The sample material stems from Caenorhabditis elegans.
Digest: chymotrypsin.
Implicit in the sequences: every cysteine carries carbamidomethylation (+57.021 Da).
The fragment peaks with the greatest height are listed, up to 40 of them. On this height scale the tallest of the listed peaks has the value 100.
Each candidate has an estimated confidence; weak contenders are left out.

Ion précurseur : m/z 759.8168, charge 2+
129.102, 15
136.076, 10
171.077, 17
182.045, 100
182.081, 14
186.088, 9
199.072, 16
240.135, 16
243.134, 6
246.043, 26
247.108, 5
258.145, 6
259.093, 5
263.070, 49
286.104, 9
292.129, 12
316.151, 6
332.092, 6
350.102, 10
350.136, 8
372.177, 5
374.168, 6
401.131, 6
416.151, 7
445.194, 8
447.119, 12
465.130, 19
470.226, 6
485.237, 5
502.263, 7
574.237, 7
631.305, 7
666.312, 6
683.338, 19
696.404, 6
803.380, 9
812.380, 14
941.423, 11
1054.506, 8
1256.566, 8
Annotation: 263.07 is b2; 465.13 is b4; 683.34 is y6; 199.07 is b2-CH4SO; 812.38 is y7; 182.08 is y1; 447.12 is b4-H2O; 292.13 is y2-H2O; 941.42 is y8; 350.10 is b3; 136.08 is immonium Y; 286.10 is b3-CH4SO; 445.19 is SDLE internal; 1054.51 is y9; 1256.57 is y11; 350.14 is y3-NH3; 316.15 is SDL internal; 332.09 is b3-H2O; 374.17 is TSGQ internal; 401.13 is b4-CH4SO; 666.31 is y6-NH3; 372.18 is LEE internal
Possible peptides:
  DM[+15.9949]SDLEEKTSGQY [99%]
Modifications: oxidation on M2
Formula: C61H95N15O28S
Monoisotopic mass: 1517.6192 Da
Error: -0.1 ppm
Explained intensity: 50%
Bonds covered: 7 of 12
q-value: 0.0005
Protein: Large ribosomal subunit protein uL2 C-terminal domain-containing protein (mrpl-2, O45110)
Taxon: Caenorhabditis elegans
Residues the ladder does not order: D1-M2, K8-Q12